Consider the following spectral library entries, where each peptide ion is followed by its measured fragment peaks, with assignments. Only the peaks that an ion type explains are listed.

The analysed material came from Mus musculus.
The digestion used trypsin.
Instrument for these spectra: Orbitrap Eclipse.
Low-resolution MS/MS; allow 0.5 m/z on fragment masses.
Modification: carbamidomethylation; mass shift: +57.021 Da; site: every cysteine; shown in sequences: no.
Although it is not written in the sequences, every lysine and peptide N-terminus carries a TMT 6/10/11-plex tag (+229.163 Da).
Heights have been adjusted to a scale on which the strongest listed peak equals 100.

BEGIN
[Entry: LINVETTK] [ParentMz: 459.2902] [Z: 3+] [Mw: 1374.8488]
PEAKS
239.2/2 [y2²⁺]
315.2/9 [a1]
343.3/34 [b1]
376.3/36 [y1]
377.4/6 [y1 isotope]
428.4/5 [a2]
456.4/37 [b2]
477.4/30 [y2]
478.5/6 [y2 isotope]
542.4/16 [a3]
570.4/100 [b3]
571.4/21 [b3 isotope]
578.4/43 [y3]
579.6/7 [y3 isotope]
641.5/13 [a4]
669.5/24 [b4]
670.5/5 [b4 isotope]
689.4/12 [y4-H2O]
690.6/2 [y4-H2O isotope]
707.4/8 [y4]
708.6/2 [y4 isotope]
798.5/7 [b5]
799.4/3 [b5 isotope]
END
ID confidence: almost certain

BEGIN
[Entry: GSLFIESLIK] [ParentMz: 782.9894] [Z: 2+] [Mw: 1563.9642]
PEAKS
259.2/6 [a1]
287.2/20 [b1]
346.2/16 [a2]
374.2/48 [b2]
375.1/5 [b2 isotope]
376.3/100 [y1]
377.3/6 [y1 isotope]
459.3/35 [a3]
469.3/5 [b3-H2O]
487.4/71 [b3]
489.4/44 [y2]
602.5/18 [y3]
634.4/100 [b4]
671.4/4 [y4-H2O]
689.6/55 [y4]
719.5/12 [a5]
747.6/51 [b5]
774.1/27 [p-H2O²⁺]
818.5/41 [y5]
819.4/7 [y5 isotope]
848.5/11 [a6]
876.5/62 [b6]
877.5/7 [b6 isotope]
931.7/41 [y6]
935.5/9 [a7]
945.5/20 [b7-H2O]
963.5/53 [b7]
964.4/6 [b7 isotope]
1048.6/14 [a8]
1058.6/32 [b8-H2O]
1076.6/41 [b8]
1077.5/5 [b8 isotope]
1078.7/42 [y7]
1161.7/5 [a9]
1189.7/33 [b9]
1190.6/5 [b9 isotope]
1191.8/14 [y8]
1278.8/9 [y9]
END
ID confidence: almost certain

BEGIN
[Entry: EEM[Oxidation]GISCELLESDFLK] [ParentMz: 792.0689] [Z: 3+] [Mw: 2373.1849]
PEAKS
376.3/100 [y1]
377.3/30 [y1 isotope]
446.7/31 [b6²⁺]
488.2/14 [b2]
591.5/18 [b8²⁺]
635.4/18 [b3]
636.5/46 [y3]
637.5/23 [y3 isotope]
692.3/25 [b4]
751.4/21 [y4]
805.4/43 [b5]
838.5/49 [y5]
839.5/26 [y5 isotope]
892.5/23 [b6]
967.6/36 [y6]
968.6/14 [y6 isotope]
1080.6/16 [y7]
1181.5/52 [b8]
1182.5/35 [b8 isotope]
1294.5/16 [b9]
1295.6/11 [b9 isotope]
END
ID confidence: almost certain